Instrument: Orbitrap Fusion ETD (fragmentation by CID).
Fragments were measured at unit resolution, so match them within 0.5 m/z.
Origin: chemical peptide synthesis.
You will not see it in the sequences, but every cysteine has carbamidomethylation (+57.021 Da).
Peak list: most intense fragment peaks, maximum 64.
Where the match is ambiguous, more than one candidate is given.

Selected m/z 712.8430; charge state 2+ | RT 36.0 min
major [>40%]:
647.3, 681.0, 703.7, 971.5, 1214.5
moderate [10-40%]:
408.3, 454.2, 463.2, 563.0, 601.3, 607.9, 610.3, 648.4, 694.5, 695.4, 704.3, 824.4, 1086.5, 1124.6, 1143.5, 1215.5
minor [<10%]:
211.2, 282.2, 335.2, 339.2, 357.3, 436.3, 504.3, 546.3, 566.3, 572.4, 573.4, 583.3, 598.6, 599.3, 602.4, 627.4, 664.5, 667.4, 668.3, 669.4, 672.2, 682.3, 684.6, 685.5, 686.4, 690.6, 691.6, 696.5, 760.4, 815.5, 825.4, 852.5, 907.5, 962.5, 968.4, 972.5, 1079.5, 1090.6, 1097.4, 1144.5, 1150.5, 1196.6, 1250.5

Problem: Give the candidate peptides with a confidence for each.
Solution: PLAGDFITM(ox)QCR, probability 99%

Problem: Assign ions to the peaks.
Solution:
* 335.2 = y2
* 463.2 = y3
* 610.3 = y4
* 824.4 = y6
* 971.5 = y7
* 1086.5 = y8
* 1143.5 = y9
* 572.4 = y9 2+
* 1214.5 = y10
* 607.9 = y10 2+
* 664.5 = y11 2+
* 211.2 = b2
* 282.2 = b3
* 339.2 = b4
* 454.2 = b5
* 601.3 = b6
* 815.5 = b8
* 962.5 = b9
* 1090.6 = b10
* 1250.5 = b11
* 1196.6 = y10-H2O
* 436.3 = b5-H2O
* 583.3 = b6-H2O
* 686.4 = a7
* 703.7 = precursor-H2O 2+
* 602.4 = b6 isotope
* 825.4 = y6 isotope
* 972.5 = y7 isotope
* 1144.5 = y9 isotope
* 1215.5 = y10 isotope

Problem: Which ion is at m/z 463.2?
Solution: The ion y3 gives the peak at m/z 463.2; it corresponds to the last 3 residues (QCR), charge 1+.

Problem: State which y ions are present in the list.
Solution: y2, y3, y4, y6, y7, y8, y9, y10 and y11.

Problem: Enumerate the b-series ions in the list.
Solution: b2, b3, b4, b5, b6, b8, b9, b10 and b11.